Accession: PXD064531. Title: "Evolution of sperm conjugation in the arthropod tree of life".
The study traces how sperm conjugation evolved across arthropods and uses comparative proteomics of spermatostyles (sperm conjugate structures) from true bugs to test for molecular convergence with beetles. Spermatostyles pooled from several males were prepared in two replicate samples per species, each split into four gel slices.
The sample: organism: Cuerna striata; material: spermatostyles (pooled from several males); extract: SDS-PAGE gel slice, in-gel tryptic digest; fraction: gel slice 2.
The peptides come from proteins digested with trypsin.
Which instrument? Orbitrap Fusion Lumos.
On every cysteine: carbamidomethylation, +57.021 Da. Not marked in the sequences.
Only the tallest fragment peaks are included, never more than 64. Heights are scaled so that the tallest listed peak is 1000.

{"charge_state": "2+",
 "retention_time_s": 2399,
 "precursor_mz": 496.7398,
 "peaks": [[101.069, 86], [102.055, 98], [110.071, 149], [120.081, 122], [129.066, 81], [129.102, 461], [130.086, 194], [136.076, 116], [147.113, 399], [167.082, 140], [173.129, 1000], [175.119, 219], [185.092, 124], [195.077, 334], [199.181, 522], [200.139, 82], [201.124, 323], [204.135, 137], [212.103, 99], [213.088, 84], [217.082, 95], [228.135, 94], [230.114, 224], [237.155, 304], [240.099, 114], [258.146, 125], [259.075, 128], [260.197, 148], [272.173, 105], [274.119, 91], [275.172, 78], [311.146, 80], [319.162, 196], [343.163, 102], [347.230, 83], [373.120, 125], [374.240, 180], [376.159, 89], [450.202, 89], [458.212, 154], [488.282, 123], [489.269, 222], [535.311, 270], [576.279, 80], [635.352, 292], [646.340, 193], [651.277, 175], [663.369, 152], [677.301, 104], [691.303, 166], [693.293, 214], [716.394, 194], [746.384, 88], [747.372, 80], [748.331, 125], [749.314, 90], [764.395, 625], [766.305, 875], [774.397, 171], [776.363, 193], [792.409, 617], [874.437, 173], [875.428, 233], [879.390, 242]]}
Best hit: LIDSNMDGK, probability 0.99
Modifications: none; Molecular formula: C40H69N11O16S; Monoisotopic mass: 991.4644 Da; Matched intensity: 25%; Backbone bonds with an ion: 7 of 8; Order not fixed by the main ion series: S4-N5
Identified fragments: 129.102 -> y1-H2O | 130.086 -> y1-NH3 | 147.113 -> y1 | 199.181 -> a2 | 204.135 -> y2 | 319.162 -> y3 | 450.202 -> y4 | 651.277 -> y6 | 766.305 -> y7 | 879.390 -> y8